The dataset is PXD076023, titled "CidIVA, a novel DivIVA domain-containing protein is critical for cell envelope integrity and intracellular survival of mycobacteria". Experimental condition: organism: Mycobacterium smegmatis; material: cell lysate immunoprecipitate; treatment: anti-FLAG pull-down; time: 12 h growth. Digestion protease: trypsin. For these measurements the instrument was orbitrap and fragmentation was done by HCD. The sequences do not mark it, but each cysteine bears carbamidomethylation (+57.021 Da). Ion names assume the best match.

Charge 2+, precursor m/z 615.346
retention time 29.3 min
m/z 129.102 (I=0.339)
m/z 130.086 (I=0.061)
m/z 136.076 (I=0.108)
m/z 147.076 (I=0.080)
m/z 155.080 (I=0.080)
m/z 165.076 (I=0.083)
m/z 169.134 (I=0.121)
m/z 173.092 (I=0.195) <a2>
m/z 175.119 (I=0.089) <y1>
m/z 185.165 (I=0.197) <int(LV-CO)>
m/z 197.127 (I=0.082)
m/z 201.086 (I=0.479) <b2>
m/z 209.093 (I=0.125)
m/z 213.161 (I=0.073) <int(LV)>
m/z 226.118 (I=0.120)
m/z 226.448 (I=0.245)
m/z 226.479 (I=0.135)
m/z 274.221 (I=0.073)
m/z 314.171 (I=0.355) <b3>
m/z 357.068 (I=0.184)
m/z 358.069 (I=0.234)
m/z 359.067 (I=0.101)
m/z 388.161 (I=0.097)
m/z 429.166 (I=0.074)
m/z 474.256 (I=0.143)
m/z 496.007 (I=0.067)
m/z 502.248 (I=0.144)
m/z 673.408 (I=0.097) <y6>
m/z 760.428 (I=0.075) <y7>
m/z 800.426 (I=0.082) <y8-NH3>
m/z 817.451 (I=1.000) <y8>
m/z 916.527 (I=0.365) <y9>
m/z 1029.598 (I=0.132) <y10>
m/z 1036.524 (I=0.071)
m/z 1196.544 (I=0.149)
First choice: AELVGSANTLVR [99%]
Mods: none
Matched intensity: 52%
Bonds covered: 6 of 11